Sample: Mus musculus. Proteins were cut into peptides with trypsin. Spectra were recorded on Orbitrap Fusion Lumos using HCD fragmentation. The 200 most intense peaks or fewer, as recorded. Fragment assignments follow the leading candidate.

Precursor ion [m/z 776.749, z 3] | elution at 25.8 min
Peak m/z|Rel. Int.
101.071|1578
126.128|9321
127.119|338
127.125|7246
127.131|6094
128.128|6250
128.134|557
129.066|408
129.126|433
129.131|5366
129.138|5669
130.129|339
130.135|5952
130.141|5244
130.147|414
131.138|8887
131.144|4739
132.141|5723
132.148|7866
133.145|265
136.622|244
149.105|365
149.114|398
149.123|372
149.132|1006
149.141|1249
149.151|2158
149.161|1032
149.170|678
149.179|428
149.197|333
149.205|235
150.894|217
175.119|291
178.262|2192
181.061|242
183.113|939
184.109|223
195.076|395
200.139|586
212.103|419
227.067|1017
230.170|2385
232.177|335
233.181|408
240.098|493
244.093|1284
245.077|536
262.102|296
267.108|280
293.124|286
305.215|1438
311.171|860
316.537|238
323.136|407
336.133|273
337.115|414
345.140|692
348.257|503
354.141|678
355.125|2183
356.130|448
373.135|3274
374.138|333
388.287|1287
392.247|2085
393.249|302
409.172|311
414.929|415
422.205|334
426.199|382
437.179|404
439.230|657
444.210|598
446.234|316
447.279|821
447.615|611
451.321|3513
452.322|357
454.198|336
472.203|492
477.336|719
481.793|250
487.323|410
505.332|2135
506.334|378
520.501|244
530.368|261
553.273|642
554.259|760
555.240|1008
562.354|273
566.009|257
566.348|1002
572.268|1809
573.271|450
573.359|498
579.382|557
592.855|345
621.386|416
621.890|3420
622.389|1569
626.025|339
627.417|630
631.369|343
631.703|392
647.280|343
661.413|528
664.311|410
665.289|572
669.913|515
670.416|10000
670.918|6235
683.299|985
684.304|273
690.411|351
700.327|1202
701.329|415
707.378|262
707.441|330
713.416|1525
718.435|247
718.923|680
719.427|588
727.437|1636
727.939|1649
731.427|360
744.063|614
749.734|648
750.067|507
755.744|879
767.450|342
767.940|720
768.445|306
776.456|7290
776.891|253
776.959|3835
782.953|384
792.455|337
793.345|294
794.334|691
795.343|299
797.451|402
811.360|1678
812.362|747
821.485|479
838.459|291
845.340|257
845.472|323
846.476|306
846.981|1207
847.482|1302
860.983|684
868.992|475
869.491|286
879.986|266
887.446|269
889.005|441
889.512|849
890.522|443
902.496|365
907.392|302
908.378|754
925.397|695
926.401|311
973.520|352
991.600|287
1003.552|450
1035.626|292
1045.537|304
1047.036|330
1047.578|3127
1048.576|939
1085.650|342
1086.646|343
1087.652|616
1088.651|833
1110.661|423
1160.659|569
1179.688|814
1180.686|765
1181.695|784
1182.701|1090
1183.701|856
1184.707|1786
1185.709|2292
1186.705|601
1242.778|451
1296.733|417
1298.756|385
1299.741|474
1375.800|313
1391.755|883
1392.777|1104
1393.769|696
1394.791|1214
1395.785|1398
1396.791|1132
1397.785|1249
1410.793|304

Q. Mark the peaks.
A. 451.321 (y1 +K[TMTpro]) | 566.348 (y2 +D) | 713.416 (y3 +F) | 573.359 (y4²⁺ +K[TMTpro]) | 1242.778 (y5 +P) | 621.890 (y5²⁺) | 670.416 (y6²⁺ +P) | 727.437 (y7²⁺ +N) | 245.077 (b2 +ED) | 373.135 (b3 +Q) | 472.203 (b4 +V) | 661.413 (y6-H2O²⁺) | 718.435 (y7-H2O²⁺) | 718.923 (y7-NH3²⁺) | 782.953 (y8-NH3²⁺) | 846.981 (y9-NH3²⁺) | 227.067 (b2-H2O) | 355.125 (b3-H2O) | 454.198 (b4-H2O) | 555.240 (b5-CH4SO) | 683.299 (b6-CH4SO) | 811.360 (b7-CH4SO) | 925.397 (b8-CH4SO) | 345.140 (a3) | 444.210 (a4) | 627.417 (internal PPK[TMTpro]) | 792.455 (internal PK[TMTpro]FD) | 889.512 (internal PPK[TMTpro]FD) | 101.071 (imm. Q) | 305.215 (intact tag) | 126.128 (tag reporter) | 127.119 (tag reporter) | 127.125 (tag reporter) | 127.131 (tag reporter) | 128.128 (tag reporter) | 128.134 (tag reporter) | 129.126 (tag reporter) | 129.131 (tag reporter) | 129.138 (tag reporter) | 130.129 (tag reporter) | 130.135 (tag reporter) | 130.141 (tag reporter) | 130.147 (tag reporter) | 131.138 (tag reporter) | 131.144 (tag reporter) | 132.141 (tag reporter) | 132.148 (tag reporter) | 133.145 (tag reporter) | 356.130 (b3-H2O+i) | 374.138 (b3+i) | 452.322 (y1+i) | 622.389 (y5²⁺+i) | 670.918 (y6²⁺+i) | 684.304 (b6-CH4SO+i) | 719.427 (y7-NH3²⁺+i) | 727.939 (y7²⁺+i) | 812.362 (b7-CH4SO+i) | 847.482 (y9-NH3²⁺+i) | 890.522 (internal PPK[TMTpro]FD+i) | 926.401 (b8-CH4SO+i)

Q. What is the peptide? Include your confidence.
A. EDQVM[Oxidation]QQNPPK[TMTpro]FDK[TMTpro]
How sure: very likely, 90%

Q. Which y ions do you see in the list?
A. y1, y2, y3, y4, y5, y6 and y7.

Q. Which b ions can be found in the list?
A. b2, b3 and b4.

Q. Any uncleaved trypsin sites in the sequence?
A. 1, namely after K11.